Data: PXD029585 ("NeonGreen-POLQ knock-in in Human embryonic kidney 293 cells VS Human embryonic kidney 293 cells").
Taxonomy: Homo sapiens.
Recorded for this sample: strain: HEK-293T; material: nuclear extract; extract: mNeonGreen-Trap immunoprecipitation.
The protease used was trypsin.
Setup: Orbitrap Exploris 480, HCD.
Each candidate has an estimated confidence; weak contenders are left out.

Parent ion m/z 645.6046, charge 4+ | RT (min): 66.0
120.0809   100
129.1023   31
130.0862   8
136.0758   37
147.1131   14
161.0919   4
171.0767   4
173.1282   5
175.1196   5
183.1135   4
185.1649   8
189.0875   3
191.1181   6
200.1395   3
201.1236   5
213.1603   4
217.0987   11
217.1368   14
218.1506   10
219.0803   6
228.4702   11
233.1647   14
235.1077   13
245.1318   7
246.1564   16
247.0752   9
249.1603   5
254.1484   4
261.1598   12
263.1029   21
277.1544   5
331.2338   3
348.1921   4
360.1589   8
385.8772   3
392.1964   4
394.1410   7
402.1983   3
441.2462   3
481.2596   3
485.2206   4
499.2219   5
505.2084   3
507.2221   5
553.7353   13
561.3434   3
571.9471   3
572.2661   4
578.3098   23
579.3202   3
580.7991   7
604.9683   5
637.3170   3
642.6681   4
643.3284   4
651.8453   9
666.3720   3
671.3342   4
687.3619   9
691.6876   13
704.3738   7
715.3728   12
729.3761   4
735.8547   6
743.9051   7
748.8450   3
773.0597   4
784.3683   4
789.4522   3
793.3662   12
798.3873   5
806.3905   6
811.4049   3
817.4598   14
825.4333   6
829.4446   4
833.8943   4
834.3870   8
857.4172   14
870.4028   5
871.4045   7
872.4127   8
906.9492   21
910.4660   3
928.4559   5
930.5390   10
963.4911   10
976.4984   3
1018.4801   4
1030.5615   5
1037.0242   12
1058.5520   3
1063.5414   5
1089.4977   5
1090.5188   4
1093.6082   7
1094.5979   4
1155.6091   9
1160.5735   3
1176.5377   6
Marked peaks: {"120.0809": "imm F", "136.0758": "imm Y", "175.1196": "y1", "246.1564": "y2", "348.1921": "int YLA", "385.8772": "y10^3+", "441.2462": "int PTNK", "578.3098": "y10^2+", "643.3284": "y11-NH3^2+", "651.8453": "y11^2+", "687.3619": "y12^2+", "704.3738": "b8", "715.3728": "y6", "743.9051": "y13^2+", "817.4598": "b9", "825.4333": "y14^2+", "930.5390": "b10", "1058.5520": "y9", "1093.6082": "b11", "1155.6091": "y10"}
Plausible peptides:
#1 KIGSGGFGLIYLAFPTNKPEKDAR (prob. 0.90)
Modified residues: none
Molecular formula: C119H187N31O33
Monoisotopic mass: 2578.3908 Da
Mass error: -0.6 ppm
Intensity explained: 35%
Bonds covered: 11 of 23
Source protein: Serine/threonine-protein kinase VRK2 (VRK2, Q86Y07)
Organism: Homo sapiens
Measured neutral mass: 2578.389 Da
Order taken from the database: K1-G8, T16-K18, P19-D22